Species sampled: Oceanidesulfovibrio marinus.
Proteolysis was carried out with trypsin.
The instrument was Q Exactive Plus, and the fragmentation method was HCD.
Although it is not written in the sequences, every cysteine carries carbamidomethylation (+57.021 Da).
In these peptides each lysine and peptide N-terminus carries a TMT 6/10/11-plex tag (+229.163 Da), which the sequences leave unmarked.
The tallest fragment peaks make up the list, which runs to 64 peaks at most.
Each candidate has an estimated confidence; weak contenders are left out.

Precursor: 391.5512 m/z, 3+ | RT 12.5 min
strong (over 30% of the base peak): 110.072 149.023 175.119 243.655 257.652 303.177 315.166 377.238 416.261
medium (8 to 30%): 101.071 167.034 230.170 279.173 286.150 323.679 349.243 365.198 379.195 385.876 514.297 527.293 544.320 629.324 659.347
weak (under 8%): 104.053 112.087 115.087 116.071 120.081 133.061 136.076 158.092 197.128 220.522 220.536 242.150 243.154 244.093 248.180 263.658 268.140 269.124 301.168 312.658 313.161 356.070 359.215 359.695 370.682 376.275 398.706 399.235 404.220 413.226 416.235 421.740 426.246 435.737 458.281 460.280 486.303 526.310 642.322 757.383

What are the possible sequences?
FHDQIQR
Match confidence: confident, 99%

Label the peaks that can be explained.
110.072 [immonium H]; 377.238 [b1]; 257.652 [b2 2+]; 175.119 [y1]; 416.261 [y3]; 315.166 [b3 2+]; 303.177 [y2]; 544.320 [y4]; 527.293 [y4-NH3]; 230.170 [whole tag]; 659.347 [y5]; 379.195 [b4 2+]; 629.324 [b3]; 349.243 [a1]; 286.150 [y2-NH3]; 514.297 [b2]; 101.071 [immonium Q]; 385.876 [prec-NH3 3+]; 244.093 [internal-DQ]; 486.303 [a2]; 158.092 [y1-NH3]; 398.706 [y6 2+]; 120.081 [immonium F]; 112.087 [immonium R-NH3]; 642.322 [y5-NH3]; 242.150 [internal-QI]; 370.682 [b4-NH3 2+]; 526.310 [y4-H2O]; 757.383 [b4]; 399.235 [y3-NH3]; 435.737 [b5 2+]